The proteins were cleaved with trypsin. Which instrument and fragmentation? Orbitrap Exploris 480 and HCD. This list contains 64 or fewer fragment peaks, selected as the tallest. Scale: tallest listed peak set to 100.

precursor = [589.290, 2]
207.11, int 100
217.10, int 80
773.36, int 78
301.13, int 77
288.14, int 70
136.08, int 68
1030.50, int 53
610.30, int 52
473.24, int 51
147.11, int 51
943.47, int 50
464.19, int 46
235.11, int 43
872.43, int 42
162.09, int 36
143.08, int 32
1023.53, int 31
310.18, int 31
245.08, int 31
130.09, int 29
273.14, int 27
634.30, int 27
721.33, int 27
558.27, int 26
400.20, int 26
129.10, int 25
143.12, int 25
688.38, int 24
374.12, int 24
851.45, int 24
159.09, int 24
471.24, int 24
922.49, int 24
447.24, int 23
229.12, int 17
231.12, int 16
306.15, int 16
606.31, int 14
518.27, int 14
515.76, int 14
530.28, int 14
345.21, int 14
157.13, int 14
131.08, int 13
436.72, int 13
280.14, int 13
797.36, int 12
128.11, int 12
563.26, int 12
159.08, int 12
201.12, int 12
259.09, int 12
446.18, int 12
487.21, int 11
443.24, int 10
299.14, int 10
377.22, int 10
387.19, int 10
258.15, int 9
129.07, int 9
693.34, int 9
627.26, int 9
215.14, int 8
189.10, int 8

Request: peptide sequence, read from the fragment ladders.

With a charge of 2+, the precursor at m/z 589.290 amounts to 1176.565 Da as a neutral molecule.

The y series is read from the C-terminus and starts from water plus a proton (19.018):
y1 147.11: +128.09 = K
y2 310.18: +163.07 = Y
y3 473.24: +163.06 = Y
y4 610.30: +137.06 = H
y5 773.36: +163.06 = Y
y6 872.43: +99.07 = V
y7 943.47: +71.04 = A
y8 1030.50: +87.03 = S
Step from the last y ion to MH+: 147.07 = F

b series, N-terminal end first, starting from the mass of a proton (1.007):
b2 235.11: +234.10 = a gap that may be A + Y, or F + S, or H + P (this step gives no order)
b3 306.15: +71.04 = A

The peptide assignment is FSAVYHYYK, for which the calculated mass is 1176.560 Da.

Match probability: 99%
Fragment ions: 129.10 y1-H2O; 130.09 y1-NH3; 131.08 int SA-CO; 136.08 imm Y; 147.11 y1; 159.08 int SA; 207.11 a2; 217.10 b2-H2O; 235.11 b2; 258.15 int SAV; 273.14 int YH-CO; 288.14 b3-H2O; 301.13 int YH; 306.15 b3; 310.18 y2; 387.19 y5 2+; 400.20 int VYH; 436.72 y6 2+; 464.19 int YHY; 471.24 int AVYH; 473.24 y3; 515.76 y8 2+; 563.26 int VYHY; 610.30 y4; 627.26 int YHYY; 773.36 y5; 872.43 y6; 943.47 y7; 1030.50 y8